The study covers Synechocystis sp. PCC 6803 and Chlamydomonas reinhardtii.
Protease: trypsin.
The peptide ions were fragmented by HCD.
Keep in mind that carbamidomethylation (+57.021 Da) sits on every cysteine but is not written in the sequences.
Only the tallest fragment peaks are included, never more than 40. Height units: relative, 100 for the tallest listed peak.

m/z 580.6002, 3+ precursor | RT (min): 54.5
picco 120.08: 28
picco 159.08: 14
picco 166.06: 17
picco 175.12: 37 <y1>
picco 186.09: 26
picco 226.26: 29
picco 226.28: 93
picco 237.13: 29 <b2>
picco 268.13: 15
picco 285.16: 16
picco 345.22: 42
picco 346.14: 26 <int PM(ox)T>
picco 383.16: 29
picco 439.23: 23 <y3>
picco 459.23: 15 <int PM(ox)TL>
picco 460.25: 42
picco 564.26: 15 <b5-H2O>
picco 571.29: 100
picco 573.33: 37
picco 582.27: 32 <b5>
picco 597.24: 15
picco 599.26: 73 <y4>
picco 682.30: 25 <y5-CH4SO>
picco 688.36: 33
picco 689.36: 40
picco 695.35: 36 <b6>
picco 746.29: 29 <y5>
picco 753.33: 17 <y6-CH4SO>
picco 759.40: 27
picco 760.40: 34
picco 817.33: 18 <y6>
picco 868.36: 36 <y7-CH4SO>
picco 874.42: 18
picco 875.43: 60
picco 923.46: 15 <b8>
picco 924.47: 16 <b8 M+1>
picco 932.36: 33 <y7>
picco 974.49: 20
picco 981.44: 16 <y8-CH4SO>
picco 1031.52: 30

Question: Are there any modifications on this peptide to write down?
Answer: Yes, modified as follows: oxidation on M4 and oxidation on M10.

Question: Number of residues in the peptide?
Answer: Residue count: 14.

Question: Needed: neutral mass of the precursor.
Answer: Computed: 1738.779 Da. Method: (m/z − 1.00728) × 3.

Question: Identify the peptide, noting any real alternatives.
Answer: VHPM(ox)TLLDAM(ox)CTYR
Estimated confidence: high, 99%

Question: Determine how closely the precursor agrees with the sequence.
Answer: Theory gives m/z 580.6020; the error is then -3.1 ppm.